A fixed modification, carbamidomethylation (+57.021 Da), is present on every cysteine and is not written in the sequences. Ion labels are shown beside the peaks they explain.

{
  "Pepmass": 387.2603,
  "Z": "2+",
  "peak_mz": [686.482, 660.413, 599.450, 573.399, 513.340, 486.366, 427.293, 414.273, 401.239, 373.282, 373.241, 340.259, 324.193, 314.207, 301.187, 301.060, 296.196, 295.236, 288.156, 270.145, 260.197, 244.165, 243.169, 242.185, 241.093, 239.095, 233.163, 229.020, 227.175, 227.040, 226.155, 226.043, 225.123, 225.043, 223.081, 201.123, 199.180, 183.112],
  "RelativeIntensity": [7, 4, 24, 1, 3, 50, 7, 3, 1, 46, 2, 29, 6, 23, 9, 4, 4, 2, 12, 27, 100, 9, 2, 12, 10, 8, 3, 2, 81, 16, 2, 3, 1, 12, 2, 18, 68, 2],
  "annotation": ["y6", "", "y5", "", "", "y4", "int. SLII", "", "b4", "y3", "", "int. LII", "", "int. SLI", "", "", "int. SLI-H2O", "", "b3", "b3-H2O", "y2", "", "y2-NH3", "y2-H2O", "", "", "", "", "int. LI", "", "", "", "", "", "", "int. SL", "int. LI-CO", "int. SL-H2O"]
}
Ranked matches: {"SSLIILK": "high, 85%"}
PTMs: none
Formula: C36H68N8O10
Theoretical neutral mass: 772.5058 Da
Precursor mass error: +0.3 ppm
Matched intensity: 83%
Bonds covered: 5 of 6
Measured neutral mass: 772.506 Da
Order not fixed by the main ion series: L6-K7

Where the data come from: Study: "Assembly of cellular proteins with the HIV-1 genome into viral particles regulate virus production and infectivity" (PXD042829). The sample was taken from Homo sapiens. The sample: strain: SupT1; material: whole-cell lysate; dataset: whole-cell proteome. Peptides were produced with trypsin as the protease. Measurements were performed with Q Exactive as the instrument. Where isotope peaks gave a fragment's charge, it was converted to its singly charged m/z.